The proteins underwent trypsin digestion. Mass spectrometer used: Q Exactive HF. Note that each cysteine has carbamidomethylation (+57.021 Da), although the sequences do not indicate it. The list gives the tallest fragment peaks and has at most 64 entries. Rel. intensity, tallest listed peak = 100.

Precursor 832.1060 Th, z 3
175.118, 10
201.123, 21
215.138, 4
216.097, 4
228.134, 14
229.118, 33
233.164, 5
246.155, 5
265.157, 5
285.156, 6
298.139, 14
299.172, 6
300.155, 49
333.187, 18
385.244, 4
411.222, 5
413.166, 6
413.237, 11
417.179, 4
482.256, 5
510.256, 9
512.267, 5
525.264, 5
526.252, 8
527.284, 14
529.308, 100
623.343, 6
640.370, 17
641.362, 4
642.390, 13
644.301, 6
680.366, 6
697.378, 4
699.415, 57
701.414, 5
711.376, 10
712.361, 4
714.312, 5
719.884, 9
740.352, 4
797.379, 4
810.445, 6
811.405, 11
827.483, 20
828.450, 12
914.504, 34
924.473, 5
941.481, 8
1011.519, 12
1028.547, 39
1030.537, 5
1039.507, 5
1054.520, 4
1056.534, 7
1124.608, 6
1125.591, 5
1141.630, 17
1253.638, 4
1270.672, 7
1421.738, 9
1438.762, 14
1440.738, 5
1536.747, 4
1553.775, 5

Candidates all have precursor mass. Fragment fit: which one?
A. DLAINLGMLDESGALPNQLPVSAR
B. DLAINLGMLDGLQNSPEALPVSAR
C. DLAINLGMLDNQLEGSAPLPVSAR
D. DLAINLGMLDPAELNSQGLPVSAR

DLAINLGMLDPAELNSQGLPVSAR, listed as D. Series b and y, matched ions: 16 for A, 16 for B, 16 for C and 20 for D.

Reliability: 99%
Identified fragments: 175.118 y_1 | 201.123 a_2 | 216.097 SQ internal | 228.134 IN internal | 229.118 b_2 | 246.155 y_2 | 265.157 y_5 2+ | 285.156 NLG internal | 298.139 PAE internal | 299.172 AIN internal | 300.155 b_3 | 333.187 y_3 | 385.244 a_4 | 411.222 PAEL internal | 413.166 DPAE internal | 413.237 b_4 | 417.179 GMLD internal | 510.256 b_5-NH3 | 525.264 PAELN internal | 527.284 b_5 | 529.308 y_5 | 623.343 b_6-NH3 | 640.370 b_6 | 642.390 y_6 | 680.366 b_7-NH3 | 699.415 y_7 | 711.376 y_14-NH3 2+ | 719.884 y_14 2+ | 810.445 y_8-NH3 | 811.405 b_8-NH3 | 914.504 y_9 | 1011.519 y_10-NH3 | 1028.547 y_10 | 1039.507 b_10-NH3 | 1056.534 b_10 | 1124.608 y_11-NH3 | 1141.630 y_11 | 1253.638 y_12-NH3 | 1270.672 y_12 | 1421.738 y_14-NH3 | 1438.762 y_14 | 1536.747 y_15-NH3 | 1553.775 y_15